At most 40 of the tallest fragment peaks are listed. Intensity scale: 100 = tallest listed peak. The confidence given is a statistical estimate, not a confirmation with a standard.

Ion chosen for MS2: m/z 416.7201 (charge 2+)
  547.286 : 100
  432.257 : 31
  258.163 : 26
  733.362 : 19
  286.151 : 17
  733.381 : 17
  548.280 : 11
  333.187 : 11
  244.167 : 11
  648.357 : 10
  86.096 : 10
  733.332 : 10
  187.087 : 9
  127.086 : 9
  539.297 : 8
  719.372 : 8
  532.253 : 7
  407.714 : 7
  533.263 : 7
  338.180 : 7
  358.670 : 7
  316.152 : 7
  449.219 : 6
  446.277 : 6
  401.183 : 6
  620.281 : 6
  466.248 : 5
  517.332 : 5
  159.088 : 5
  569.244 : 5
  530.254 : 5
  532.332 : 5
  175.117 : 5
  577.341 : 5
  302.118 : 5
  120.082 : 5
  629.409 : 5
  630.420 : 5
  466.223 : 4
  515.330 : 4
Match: VWDVGTR, 99%
Calculated mass: 831.4239 Da; Precursor error: +2.1 ppm; Protein match: Superkiller complex protein 8 (SKIC8, Q9GZS3); Protein positions: 258-264; Protein's organism: Homo sapiens; Observed mass: 831.426 Da; Order taken from the database: G5-T6
Peak annotations: 175.117 -> y(1) | 333.187 -> y(3) | 432.257 -> y(4) | 547.286 -> y(5) | 733.362 -> y(6) | 286.151 -> b(2) | 401.183 -> b(3) | 530.254 -> y(5)-NH3 | 358.670 -> y(6)-NH3 2+ | 258.163 -> a(2) | 407.714 -> p-H2O 2+

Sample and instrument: Organism(s): Homo sapiens. Sample details: material: induced pluripotent stem cells; strain: 32R1-P32. enzyme=trypsin. Which instrument? TripleTOF 5600.